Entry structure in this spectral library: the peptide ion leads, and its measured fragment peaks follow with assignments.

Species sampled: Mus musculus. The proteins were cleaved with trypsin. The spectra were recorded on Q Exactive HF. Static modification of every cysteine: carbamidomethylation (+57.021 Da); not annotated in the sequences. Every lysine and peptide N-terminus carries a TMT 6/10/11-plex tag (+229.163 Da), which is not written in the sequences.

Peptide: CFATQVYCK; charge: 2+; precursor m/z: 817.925
- m/z 120.081: 3 (Imm-F)
- m/z 133.043: 2 (Imm-C(cam))
- m/z 136.076: 6 (Imm-Y)
- m/z 155.081: 2
- m/z 157.061: 8
- m/z 158.136: 2
- m/z 159.092: 1
- m/z 159.133: 2
- m/z 169.488: 1
- m/z 173.092: 1
- m/z 173.150: 4
- m/z 175.119: 6
- m/z 175.156: 2
- m/z 176.160: 7
- m/z 181.097: 1
- m/z 183.113: 4
- m/z 184.108: 1
- m/z 186.153: 2
- m/z 188.160: 12
- m/z 197.129: 1
- m/z 199.108: 13
- m/z 199.660: 1
- m/z 201.087: 1
- m/z 201.124: 1
- m/z 209.092: 2
- m/z 209.104: 3
- m/z 211.428: 1
- m/z 211.434: 11
- m/z 211.443: 9
- m/z 211.449: 2
- m/z 211.455: 2
- m/z 211.461: 2
- m/z 211.467: 4
- m/z 211.473: 8
- m/z 211.477: 8
- m/z 211.482: 3
- m/z 212.103: 1
- m/z 213.087: 2
- m/z 220.075: 1
- m/z 227.103: 16
- m/z 228.098: 11
- m/z 229.118: 1
- m/z 229.167: 2
- m/z 230.113: 4
- m/z 230.170: 100 (intact tag)
- m/z 232.075: 1
- m/z 235.119: 1
- m/z 239.114: 1
- m/z 240.098: 1
- m/z 248.070: 7
- m/z 248.180: 2
- m/z 273.212: 2
- m/z 298.139: 1
- m/z 299.191: 2
- m/z 311.171: 1
- m/z 313.243: 2
- m/z 315.259: 1
- m/z 319.107: 6
- m/z 326.170: 2
- m/z 329.237: 1
- m/z 338.134: 4
- m/z 343.254: 2
- m/z 362.206: 18 (a1)
- m/z 376.276: 26 (y1)
- m/z 390.200: 28 (b1)
- m/z 403.906: 1
- m/z 409.206: 1
- m/z 430.005: 1
- m/z 445.626: 1
- m/z 446.259: 2
- m/z 458.282: 2
- m/z 505.318: 2
- m/z 509.276: 8 (a2)
- m/z 515.838: 3
- m/z 536.307: 15 (y2)
- m/z 537.269: 16 (b2)
- m/z 580.311: 5 (a3)
- m/z 608.307: 17 (b3)
- m/z 665.330: 3
- m/z 681.358: 5 (y3-H2O)
- m/z 691.342: 6 (b4-H2O)
- m/z 699.370: 14 (y3)
- m/z 702.435: 4
- m/z 709.353: 14 (b4)
- m/z 726.381: 8
- m/z 793.386: 1
- m/z 798.439: 8 (y4)
- m/z 809.416: 6 (prec-NH3^2)
- m/z 837.413: 19 (b5)
- m/z 873.541: 1
- m/z 908.485: 4 (a6)
- m/z 909.467: 2 (y5-NH3)
- m/z 936.481: 8 (b6)
- m/z 1027.540: 4 (y6)
- m/z 1098.581: 1 (y7)
- m/z 1099.544: 2 (b7)
- m/z 1245.647: 1 (y8)
- m/z 1477.718: 2
Assignment confidence: very strong

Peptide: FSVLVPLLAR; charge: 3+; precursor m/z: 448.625
- m/z 157.576: 5
- m/z 167.056: 18
- m/z 169.052: 8
- m/z 175.119: 37 (y1)
- m/z 183.149: 43 (internal-PL-CO)
- m/z 185.129: 9 (internal-LA)
- m/z 188.092: 10
- m/z 199.180: 6
- m/z 211.144: 39 (internal-PL)
- m/z 225.043: 6
- m/z 226.043: 6
- m/z 230.170: 19 (intact tag)
- m/z 246.156: 8 (y2)
- m/z 289.754: 6
- m/z 304.044: 19
- m/z 324.228: 17 (internal-PLL)
- m/z 349.244: 10 (a1)
- m/z 359.240: 43 (y3)
- m/z 360.028: 18
- m/z 361.025: 24
- m/z 362.025: 58
- m/z 363.021: 10
- m/z 377.239: 35 (b1)
- m/z 434.259: 6
- m/z 446.260: 10 (b2-H2O)
- m/z 464.271: 93 (b2)
- m/z 472.325: 30 (y4)
- m/z 535.345: 58 (a3)
- m/z 545.329: 18 (b3-H2O)
- m/z 552.353: 6 (y5-NH3)
- m/z 563.339: 100 (b3)
- m/z 569.377: 84 (y5)
- m/z 648.429: 10 (a4)
- m/z 676.424: 54 (b4)
- m/z 709.768: 9
- m/z 1041.939: 6
Assignment confidence: very strong